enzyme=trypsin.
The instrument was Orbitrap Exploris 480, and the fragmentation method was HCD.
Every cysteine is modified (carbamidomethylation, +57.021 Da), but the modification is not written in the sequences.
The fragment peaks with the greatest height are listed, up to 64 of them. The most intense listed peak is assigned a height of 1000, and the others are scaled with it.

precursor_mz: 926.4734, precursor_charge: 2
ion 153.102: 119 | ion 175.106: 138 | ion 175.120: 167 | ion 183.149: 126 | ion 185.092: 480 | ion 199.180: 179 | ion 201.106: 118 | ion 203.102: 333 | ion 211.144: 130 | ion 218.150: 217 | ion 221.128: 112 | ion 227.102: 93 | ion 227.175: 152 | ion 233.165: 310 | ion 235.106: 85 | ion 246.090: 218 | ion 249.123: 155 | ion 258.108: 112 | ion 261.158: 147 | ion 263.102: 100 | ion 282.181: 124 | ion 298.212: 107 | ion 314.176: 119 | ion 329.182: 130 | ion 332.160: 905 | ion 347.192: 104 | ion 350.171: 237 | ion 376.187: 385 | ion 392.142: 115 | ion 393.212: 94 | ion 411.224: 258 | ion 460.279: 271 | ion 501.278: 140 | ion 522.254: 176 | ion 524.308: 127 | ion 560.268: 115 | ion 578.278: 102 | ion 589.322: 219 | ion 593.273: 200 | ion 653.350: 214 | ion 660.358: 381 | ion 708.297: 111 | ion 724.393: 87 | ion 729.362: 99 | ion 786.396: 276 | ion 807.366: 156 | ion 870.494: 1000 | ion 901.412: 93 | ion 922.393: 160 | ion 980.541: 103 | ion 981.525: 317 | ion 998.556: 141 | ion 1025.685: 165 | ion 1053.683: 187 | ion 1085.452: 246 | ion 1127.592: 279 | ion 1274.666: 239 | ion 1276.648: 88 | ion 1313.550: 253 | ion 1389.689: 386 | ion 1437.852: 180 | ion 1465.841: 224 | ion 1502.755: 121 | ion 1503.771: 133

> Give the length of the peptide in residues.
Residues: 16.

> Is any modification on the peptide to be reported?
No modifications to list.

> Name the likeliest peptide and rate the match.
1. TTFLDFEQPIAELEAK, very high, 99%

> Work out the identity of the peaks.
y(8) 870.494
b(3)-H2O 332.160
b(2)-H2O 185.092
y(12) 1389.689
internal-FLD 376.187
y(6) 660.358
b(2) 203.102
y(9)-NH3 981.525
internal-FL-CO 233.165
y(10) 1127.592
y(4) 460.279
internal-PIAE 411.224
y(11) 1274.666
b(3) 350.171
y(5) 589.322
y(2) 218.150
internal-PIAELE 653.350
internal-TF 249.123
internal-FL 261.158
y(9) 998.556
a(2) 175.106
y(13) isotope 1503.771
y(3)-H2O 329.182
internal-PI 211.144
internal-PIAEL 524.308
internal-PI-CO 183.149
internal-PIA 282.181
y(13) 1502.755
internal-DFE 392.142
b(5)-H2O 560.268
internal-TF-CO 221.128
internal-EQ 258.108
y(3) 347.192
y(9)-H2O 980.541
b(5) 578.278
internal-DF 263.102
internal-DF-CO 235.106

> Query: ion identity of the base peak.
At m/z 870.494: y(8), corresponding to the last 8 residues (PIAELEAK), charge 1+.

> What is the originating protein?
Acetyl-coenzyme A carboxylase carboxyl transferase subunit alpha (accA, Q1LPF3), residues 3 to 18.